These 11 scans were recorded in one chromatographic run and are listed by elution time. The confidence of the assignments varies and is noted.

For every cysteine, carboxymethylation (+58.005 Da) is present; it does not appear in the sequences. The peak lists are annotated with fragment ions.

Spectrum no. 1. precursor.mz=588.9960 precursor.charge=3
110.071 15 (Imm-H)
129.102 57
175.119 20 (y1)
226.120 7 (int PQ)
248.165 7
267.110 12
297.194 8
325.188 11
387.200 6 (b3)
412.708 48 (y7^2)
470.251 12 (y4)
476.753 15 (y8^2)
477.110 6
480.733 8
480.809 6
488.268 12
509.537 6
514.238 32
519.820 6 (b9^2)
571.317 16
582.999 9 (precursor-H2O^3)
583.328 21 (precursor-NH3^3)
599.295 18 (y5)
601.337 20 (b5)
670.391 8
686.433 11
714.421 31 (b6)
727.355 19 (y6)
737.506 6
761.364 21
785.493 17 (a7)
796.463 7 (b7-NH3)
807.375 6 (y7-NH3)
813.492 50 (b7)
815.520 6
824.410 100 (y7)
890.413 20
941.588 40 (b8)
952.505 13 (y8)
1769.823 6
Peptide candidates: {"RTEITIVKPQESAHR": "99%"}
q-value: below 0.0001
Protein's organism: Homo sapiens

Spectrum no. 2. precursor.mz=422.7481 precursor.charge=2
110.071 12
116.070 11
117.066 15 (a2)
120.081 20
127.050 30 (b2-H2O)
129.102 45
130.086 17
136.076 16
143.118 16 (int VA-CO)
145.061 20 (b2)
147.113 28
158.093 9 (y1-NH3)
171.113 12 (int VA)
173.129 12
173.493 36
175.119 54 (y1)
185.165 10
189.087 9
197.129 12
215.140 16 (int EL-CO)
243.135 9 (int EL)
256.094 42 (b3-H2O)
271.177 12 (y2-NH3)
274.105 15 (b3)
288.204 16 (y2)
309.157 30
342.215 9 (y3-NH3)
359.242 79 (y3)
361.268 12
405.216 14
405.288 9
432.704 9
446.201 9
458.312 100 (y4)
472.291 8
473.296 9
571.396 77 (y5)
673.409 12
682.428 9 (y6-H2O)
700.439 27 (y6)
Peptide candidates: {"GSELVALR": "99%"}
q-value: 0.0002
Protein's organism: Homo sapiens

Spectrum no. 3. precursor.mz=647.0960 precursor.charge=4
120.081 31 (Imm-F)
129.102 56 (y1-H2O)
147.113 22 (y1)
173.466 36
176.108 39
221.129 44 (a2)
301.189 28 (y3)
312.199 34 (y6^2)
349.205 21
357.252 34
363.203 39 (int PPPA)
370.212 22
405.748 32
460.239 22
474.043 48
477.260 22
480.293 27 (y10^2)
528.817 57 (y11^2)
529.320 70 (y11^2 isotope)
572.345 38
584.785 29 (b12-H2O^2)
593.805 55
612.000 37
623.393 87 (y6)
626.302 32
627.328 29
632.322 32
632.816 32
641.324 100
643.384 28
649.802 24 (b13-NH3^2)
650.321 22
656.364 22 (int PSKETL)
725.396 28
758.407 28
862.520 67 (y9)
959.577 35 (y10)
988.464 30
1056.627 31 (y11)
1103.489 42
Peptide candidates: {"FTPPAESGSPSKETLPPPAAPPKPGK": "60%"}

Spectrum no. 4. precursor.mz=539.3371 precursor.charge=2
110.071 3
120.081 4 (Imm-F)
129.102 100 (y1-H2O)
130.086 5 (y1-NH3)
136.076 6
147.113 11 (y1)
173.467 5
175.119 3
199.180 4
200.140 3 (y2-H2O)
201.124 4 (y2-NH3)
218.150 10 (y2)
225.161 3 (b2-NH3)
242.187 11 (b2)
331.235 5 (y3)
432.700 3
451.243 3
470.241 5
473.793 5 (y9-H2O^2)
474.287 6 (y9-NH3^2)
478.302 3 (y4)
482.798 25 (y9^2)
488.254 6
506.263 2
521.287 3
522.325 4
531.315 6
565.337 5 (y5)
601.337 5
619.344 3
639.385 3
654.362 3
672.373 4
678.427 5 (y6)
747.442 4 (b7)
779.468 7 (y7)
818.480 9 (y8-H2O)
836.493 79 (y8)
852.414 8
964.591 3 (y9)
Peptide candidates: {"LKGTLSFIAK": "99%"}
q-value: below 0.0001
Protein's organism: Homo sapiens

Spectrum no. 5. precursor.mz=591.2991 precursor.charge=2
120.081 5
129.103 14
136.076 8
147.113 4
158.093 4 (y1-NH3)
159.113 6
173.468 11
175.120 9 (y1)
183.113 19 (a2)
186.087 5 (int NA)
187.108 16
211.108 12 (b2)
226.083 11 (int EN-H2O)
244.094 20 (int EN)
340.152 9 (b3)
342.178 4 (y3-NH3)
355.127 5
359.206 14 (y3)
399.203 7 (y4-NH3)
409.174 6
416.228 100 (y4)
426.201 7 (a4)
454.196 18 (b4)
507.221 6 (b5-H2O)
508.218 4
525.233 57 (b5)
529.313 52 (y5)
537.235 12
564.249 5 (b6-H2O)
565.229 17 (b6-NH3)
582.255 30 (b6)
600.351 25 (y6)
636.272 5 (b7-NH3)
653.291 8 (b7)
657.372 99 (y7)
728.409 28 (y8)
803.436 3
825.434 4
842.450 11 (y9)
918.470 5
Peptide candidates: {"[-17.0265]-QVENAGAIGPSR": "99%"}
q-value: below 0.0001
Protein's organism: Homo sapiens

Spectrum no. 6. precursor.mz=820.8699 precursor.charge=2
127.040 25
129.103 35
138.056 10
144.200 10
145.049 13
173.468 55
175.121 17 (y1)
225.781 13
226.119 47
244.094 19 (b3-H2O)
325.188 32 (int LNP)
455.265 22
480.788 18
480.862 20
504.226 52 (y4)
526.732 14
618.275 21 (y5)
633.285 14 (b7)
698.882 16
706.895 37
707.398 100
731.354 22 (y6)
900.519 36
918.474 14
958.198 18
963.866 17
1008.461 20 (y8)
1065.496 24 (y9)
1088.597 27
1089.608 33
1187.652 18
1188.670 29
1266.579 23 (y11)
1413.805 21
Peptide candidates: {"SSSLNSGNYLNPACR": "90%"}
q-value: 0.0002
Protein's organism: Homo sapiens

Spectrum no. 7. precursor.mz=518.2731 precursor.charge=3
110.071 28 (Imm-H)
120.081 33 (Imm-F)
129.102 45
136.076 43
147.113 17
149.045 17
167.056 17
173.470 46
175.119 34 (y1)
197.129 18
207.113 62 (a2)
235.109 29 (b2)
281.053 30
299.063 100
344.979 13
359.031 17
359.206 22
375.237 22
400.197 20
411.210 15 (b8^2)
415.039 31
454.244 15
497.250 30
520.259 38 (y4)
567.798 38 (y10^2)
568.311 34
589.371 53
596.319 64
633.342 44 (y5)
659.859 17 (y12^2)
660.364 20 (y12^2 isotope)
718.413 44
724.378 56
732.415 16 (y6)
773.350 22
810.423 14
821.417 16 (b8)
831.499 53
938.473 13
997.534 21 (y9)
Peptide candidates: {"SFALHGAHVILACR": "99%"}
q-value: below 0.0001
Protein's organism: Homo sapiens

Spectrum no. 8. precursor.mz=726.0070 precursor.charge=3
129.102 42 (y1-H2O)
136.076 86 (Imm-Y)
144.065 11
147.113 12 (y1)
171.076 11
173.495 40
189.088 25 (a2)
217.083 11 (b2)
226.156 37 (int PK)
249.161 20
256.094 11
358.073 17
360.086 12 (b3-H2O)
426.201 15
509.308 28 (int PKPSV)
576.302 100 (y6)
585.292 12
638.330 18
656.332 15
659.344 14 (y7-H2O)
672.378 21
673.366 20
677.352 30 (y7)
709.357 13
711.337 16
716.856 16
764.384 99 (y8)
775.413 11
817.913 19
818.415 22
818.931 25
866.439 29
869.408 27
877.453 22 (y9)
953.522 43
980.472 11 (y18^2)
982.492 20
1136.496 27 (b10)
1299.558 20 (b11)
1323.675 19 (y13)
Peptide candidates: {"DTCYSPKPSVYLSTPSSASK": "90%"}
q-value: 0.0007
Protein's organism: Homo sapiens

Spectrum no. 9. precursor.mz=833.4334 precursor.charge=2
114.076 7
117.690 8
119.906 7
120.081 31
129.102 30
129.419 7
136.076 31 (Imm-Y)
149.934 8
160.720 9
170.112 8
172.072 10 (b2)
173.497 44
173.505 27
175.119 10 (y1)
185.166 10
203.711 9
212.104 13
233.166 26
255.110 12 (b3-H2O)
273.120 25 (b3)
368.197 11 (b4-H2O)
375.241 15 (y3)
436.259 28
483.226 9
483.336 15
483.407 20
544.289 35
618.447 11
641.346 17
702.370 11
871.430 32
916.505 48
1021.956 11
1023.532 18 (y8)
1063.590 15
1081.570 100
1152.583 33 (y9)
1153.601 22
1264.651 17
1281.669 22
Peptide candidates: {"GNTLKEDWIAYISR": "90%"}
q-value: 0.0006
Protein's organism: Homo sapiens

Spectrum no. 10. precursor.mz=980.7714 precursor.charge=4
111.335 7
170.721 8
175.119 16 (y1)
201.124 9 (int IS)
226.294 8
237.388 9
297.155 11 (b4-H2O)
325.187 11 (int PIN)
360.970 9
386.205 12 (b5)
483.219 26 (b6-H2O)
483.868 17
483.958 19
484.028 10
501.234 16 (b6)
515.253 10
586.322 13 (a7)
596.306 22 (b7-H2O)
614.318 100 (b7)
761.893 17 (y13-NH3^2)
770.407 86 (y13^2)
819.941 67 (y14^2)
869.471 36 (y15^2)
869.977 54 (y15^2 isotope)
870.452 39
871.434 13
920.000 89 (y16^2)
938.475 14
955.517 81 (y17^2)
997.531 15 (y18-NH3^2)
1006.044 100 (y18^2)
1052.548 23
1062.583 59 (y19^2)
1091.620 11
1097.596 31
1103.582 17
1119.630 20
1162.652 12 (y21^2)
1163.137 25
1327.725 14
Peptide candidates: {"VGSAADIPINISETDLSLLTATVVPPSGREEPCLLKR": "90%"}
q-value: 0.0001
Protein's organism: Homo sapiens

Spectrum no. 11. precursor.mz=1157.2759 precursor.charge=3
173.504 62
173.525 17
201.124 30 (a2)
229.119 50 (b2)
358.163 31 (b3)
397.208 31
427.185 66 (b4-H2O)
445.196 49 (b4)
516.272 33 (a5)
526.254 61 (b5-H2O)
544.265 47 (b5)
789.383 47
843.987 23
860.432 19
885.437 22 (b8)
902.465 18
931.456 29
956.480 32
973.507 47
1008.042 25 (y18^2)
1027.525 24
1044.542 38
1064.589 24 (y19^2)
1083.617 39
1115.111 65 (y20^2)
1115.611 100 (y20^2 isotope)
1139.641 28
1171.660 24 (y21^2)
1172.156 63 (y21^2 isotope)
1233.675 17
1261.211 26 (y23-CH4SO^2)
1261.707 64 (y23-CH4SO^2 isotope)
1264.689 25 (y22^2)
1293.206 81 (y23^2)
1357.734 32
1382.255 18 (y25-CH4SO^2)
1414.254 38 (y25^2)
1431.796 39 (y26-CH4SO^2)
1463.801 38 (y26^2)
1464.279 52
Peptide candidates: {"VEESVVNQGWITLQEAGINLDRNTLAAM[+15.9949]LIR": "90%"}
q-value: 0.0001
Protein's organism: Escherichia coli

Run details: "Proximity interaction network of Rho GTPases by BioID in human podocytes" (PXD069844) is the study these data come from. The biological source of the sample is Homo sapiens. BioID proximity labelling in immortalized human podocytes with BirA-tagged RhoA, Rac1 and Cdc42 baits. Baits cover wild-type, nucleotide-free and constitutively active forms to map interactors of each nucleotide state. Conditions of this sample: material: immortalized podocytes, streptavidin pulldown; treatment: BioID bait Cdc42; genotype: wild type. Proteolytic enzyme: trypsin. Instrument for these spectra: Orbitrap Fusion.